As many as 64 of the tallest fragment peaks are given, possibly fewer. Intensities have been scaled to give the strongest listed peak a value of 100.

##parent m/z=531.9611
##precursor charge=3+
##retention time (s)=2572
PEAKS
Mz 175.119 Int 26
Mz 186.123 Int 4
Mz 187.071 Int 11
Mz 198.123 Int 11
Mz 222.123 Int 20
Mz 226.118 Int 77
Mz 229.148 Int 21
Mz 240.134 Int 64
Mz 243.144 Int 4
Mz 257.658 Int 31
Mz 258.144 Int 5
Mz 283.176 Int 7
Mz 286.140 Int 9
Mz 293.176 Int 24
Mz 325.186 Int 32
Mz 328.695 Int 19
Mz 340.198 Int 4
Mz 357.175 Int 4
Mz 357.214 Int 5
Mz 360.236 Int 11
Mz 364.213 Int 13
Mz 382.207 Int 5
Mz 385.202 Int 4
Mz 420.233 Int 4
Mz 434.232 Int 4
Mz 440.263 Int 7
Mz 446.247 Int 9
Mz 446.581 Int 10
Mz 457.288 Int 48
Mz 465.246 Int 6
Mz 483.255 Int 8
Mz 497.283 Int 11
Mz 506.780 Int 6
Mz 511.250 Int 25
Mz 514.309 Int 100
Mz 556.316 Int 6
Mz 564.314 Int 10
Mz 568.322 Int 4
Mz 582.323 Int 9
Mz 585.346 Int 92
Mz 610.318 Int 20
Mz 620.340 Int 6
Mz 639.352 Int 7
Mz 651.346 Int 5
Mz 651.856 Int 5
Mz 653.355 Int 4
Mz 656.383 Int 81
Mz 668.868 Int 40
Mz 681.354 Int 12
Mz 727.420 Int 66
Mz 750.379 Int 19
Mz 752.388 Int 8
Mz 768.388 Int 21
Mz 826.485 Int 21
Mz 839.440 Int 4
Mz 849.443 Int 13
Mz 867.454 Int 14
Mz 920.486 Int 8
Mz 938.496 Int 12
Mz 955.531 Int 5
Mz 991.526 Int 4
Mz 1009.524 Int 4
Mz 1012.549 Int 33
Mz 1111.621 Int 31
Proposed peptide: EKPQVGEVAAAGPGKR [99%]
Mods: none | Error: -1.2 ppm | Share of listed intensity explained: 93% | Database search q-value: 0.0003 | Neutral mass: 1592.861 Da
Labelled peaks:
175.12	y1
186.12	internal GK
187.07	internal GE
198.12	internal PQ-CO
226.12	internal PQ
229.15	y4++
240.13	b2-H2O
257.66	y5++
258.14	b2
283.18	internal PGK
286.14	internal VGE
293.18	y6++
325.19	internal PQV
328.70	y7++
340.20	internal GPGK
357.18	internal GEVA
360.24	y3
364.21	y8++
382.21	internal PQVG
434.23	b8++
440.26	y4-NH3
446.25	y14+++
446.58	y14+++ iso1
457.29	y4
465.25	b4-H2O
483.26	b4
497.28	y5-NH3
506.78	y11++
511.25	internal PQVGE
514.31	y5
556.32	y12++
564.31	b5-H2O
568.32	y6-NH3
582.32	b5
585.35	y6
610.32	internal PQVGEV
620.34	y13++
656.38	y7
668.87	y14++
727.42	y8
750.38	b7-H2O
768.39	b7
826.49	y9
849.44	b8-H2O
867.45	b8
920.49	b9-H2O
938.50	b9
955.53	y10
991.53	b10-H2O
1009.52	b10
1012.55	y11
1111.62	y12

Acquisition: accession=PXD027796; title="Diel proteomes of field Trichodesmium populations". Sample details: organism: Trichodesmium; material: colonies of mixed morphology; setting: open ocean surface, subtropical Atlantic; extract: SDS protein extract, tryptic digest. Digested with trypsin. The peptides were measured on Q Exactive HF.